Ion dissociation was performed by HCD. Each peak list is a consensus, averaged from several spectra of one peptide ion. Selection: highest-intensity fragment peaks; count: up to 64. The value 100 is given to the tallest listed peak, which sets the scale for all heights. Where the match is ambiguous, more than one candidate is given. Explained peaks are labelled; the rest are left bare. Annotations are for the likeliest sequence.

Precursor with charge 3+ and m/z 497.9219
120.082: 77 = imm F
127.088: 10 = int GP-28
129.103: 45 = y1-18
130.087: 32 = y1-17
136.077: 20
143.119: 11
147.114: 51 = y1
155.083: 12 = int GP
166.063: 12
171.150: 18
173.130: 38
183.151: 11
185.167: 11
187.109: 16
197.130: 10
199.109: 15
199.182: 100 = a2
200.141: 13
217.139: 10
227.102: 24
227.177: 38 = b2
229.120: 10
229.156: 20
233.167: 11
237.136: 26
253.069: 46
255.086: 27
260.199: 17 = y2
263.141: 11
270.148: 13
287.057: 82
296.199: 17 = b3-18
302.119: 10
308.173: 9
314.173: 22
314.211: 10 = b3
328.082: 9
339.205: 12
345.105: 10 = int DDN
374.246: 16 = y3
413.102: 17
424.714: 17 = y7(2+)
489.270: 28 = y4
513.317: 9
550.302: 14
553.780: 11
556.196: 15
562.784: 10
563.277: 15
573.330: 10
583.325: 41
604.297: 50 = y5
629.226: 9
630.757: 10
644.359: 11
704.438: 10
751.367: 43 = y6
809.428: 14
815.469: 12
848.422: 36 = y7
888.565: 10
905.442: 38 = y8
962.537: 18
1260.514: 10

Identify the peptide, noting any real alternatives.
LLSLC[Carbamidomethyl]GPFDDNIK
Confidence: secure

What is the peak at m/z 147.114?
The peak at m/z 147.114 is y1: the last residue (K), charge 1+.